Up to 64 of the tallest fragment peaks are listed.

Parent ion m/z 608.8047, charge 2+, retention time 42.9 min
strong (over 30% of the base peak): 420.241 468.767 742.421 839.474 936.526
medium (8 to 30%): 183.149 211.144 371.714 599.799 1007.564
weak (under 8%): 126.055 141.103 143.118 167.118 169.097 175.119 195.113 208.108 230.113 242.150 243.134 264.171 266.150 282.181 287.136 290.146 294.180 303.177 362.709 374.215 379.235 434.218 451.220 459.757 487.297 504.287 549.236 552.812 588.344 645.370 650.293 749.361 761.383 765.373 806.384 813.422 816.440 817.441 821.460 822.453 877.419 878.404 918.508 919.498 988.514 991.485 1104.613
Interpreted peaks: 175.119 [y1], 303.177 [y3], 434.218 [y4], 650.293 [y6], 749.361 [y7], 878.404 [y8], 991.485 [y9], 208.108 [b2-H2O], 451.220 [b4-NH3], 765.373 [b7-H2O], 599.799 [parent-H2O++]
Peptide matches:
1) QPLEVTDMAGR (0.90)
Mods: none | Elemental formula: C50H85N15O18S | Calculated monoisotopic mass: 1215.5918 Da | Matched intensity: 10% | Bond coverage: 7 of 10 | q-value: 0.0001 | Observed mass: 1215.595 Da | Order taken from the database: Q1-P2, T6-D7, A9-G10
Apparently also in the isolation window: LPAPPPGTLAGAR (2+), giving 211.144 [b2], 282.181 [b3], 374.215 [y4], 379.235 [b4], 487.297 [y5], 588.344 [y6], 645.370 [y7], 742.421 [y8], 839.474 [y9], 936.526 [y10], 1007.564 [y11], 1104.613 [y12]

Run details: Sample source (organism): Moorella thermoacetica ATCC 39073. Proteomics of the Moorella thermoacetica-CdS photosynthetic biohybrid system, aiming to clarify electron transport, CO2 fixation and energy production. Conditions of this sample: strain: ATCC 39073. The peptides result from digestion with trypsin. Fragmentation: HCD; instrument: Orbitrap Fusion Lumos.